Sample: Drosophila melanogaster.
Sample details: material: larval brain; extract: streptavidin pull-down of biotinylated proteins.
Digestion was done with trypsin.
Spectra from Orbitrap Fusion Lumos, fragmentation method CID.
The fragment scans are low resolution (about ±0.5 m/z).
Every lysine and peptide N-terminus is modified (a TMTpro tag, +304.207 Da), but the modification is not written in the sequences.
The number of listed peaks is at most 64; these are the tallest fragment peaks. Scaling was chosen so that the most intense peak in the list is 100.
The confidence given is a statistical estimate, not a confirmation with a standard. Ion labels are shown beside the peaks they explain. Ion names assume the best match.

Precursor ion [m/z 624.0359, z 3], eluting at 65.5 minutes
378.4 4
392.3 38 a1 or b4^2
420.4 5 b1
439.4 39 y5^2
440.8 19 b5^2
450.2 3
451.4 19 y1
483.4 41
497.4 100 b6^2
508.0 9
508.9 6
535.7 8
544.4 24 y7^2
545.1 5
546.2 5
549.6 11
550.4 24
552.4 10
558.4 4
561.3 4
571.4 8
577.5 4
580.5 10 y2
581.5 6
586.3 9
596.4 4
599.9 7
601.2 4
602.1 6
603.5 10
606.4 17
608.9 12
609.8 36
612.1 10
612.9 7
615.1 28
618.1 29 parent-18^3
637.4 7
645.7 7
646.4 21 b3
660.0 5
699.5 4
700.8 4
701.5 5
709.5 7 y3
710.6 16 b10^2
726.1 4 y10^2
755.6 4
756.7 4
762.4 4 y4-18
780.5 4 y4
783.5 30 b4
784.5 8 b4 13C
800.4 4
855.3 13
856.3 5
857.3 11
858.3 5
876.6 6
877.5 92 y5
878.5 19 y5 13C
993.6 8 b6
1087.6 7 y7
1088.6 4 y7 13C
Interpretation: DLLHPLPAEEK
Conf.: 99%
Share of listed intensity explained: 57%
Bonds covered: 9 of 10
From protein: 40S ribosomal protein S27 (RpS27, Q9VBU9)
Location: 6-16
Observed mass: 1869.086 Da
Residues the ladder does not order: none